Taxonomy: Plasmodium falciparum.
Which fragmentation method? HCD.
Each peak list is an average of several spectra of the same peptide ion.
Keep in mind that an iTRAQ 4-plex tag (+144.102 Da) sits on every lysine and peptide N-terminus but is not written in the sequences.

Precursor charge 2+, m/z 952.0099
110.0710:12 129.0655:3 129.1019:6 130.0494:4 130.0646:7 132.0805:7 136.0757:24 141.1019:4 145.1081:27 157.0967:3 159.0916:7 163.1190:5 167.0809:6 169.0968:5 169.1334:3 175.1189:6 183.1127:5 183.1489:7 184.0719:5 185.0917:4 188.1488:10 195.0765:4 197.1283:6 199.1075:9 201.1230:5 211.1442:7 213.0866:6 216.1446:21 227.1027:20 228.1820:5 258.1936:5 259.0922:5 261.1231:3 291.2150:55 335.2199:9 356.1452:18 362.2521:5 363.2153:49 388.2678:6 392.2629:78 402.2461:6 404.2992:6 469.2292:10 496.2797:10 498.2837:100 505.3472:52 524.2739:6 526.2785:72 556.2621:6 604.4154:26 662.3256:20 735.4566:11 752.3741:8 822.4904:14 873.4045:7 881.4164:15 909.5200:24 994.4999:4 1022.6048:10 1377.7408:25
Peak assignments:
136.08	Y immonium
145.11	whole tag
183.11	IS-H2O internal
188.15	a1
199.11	PE-CO internal
201.12	IS internal
216.14	b1
227.10	PE internal
259.09	EE internal
261.12	YP internal
291.22	y1
335.22	a2
356.15	PEE internal
363.22	b2
392.26	y2
469.23	PEEI internal
498.28	a3
505.35	y3
526.28	b3
556.26	PEEIS internal
604.42	y4
735.46	y5
752.37	b5
822.49	y6
881.42	b6
909.52	y7
994.50	b7
1022.60	y8
1377.74	y11
Interpretation: AFYPEEISSMVLTK
Confidence: confident, 99%
Molecular formula: C82[13C]6H139N17[15N]2O25S | Theoretical neutral mass: 1902.0052 Da | Intensity explained: 79% | Bonds covered: 12 of 13 | Residues whose order the peaks leave open: P4-E5